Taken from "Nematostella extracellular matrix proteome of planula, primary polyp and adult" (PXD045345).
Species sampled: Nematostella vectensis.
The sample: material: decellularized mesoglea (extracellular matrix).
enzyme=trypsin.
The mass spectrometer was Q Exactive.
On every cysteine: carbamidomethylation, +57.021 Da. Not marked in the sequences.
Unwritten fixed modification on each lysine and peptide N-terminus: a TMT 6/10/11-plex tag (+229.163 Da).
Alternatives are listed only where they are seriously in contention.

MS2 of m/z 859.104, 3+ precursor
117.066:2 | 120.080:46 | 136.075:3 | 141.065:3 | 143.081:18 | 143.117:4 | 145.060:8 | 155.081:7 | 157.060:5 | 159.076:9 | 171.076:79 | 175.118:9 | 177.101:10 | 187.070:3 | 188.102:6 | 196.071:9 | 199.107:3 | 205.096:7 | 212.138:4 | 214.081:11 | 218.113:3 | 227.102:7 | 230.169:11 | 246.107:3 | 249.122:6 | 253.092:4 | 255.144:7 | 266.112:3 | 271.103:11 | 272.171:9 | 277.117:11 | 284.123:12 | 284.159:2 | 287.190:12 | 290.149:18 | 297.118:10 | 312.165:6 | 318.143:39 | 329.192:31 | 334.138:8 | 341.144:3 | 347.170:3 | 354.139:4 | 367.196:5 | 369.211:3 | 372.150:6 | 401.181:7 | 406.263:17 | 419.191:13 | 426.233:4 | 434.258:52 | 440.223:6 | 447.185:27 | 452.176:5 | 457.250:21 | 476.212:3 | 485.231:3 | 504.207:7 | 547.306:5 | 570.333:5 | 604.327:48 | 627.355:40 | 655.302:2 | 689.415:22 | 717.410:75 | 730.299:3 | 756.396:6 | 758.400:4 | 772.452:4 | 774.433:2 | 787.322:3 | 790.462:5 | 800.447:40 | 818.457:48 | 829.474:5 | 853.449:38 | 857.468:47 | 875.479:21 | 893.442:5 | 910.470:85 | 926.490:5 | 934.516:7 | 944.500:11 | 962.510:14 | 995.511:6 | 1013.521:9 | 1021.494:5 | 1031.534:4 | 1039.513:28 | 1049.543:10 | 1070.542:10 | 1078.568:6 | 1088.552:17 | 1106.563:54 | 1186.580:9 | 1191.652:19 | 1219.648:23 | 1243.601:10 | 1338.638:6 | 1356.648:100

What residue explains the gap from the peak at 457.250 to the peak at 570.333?
The spacing comes out at 113.083. That corresponds to leucine or isoleucine (L/I), residue mass 113.084.

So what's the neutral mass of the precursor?
Subtract 1.00728 from the m/z and multiply the result by 3: 2574.290 Da.

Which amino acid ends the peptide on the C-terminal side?
Arginine, symbol R.

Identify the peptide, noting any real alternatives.
GFP(ox)GLTGSSGLP(ox)GFEGPEGIQGPR 90%

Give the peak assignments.
175.118 = y1+, 272.171 = y2+, 329.192 = y3+, 457.250 = y4+, 570.333 = y5+, 627.355 = y6+, 756.396 = y7+, 853.449 = y8+, 910.470 = y9+, 1039.513 = y10+, 1186.580 = y11+, 1243.601 = y12+, 1356.648 = y13+, 287.190 = b1+, 434.258 = b2+, 547.306 = b3+, 604.327 = b4+, 717.410 = b5+, 818.457 = b6+, 875.479 = b7+, 962.510 = b8+, 1049.543 = b9+, 1106.563 = b10+, 1219.648 = b11+, 255.144 = y2-NH3+, 312.165 = y3-NH3+, 440.223 = y4-NH3+, 893.442 = y9-NH3+, 1021.494 = y10-H2O+, 1338.638 = y13-H2O+, 800.447 = b6-H2O+, 857.468 = b7-H2O+, 944.500 = b8-H2O+, 1031.534 = b9-H2O+, 1088.552 = b10-H2O+, 406.263 = a2+, 689.415 = a5+, 790.462 = a6+, 934.516 = a8+, 1078.568 = a10+, 1191.652 = a11+, 117.066 = int(GS-CO), 141.065 = int(TG-H2O), 143.081 = int(P(ox)G-CO), 145.060 = int(GS), 155.081 = int(GP), 159.076 = int(TG), 171.076 = int(P(ox)G), 177.101 = int(GF-CO), 187.070 = int(EG), 199.107 = int(PE-CO), 205.096 = int(GF), 227.102 = int(PE), 246.107 = int(TGS), 249.122 = int(FE-CO), 266.112 = int(EGP-H2O), 277.117 = int(FE), 284.123 = int(EGP), 284.159 = int(P(ox)GL), 318.143 = int(FP(ox)G), 334.138 = int(GFE), 341.144 = int(GPEG), 447.185 = int(P(ox)GFE), 504.207 = int(P(ox)GFEG), 120.080 = immonium F, 230.169 = cleaved tag

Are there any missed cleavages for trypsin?
Missed cleavages: none.

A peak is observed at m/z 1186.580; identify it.
It is y11+ at m/z 1186.580: the last 11 residues (FEGPEGIQGPR), charge 1+.

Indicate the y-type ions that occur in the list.
y1, y2, y3, y4, y5, y6, y7, y8, y9, y10, y11, y12 and y13.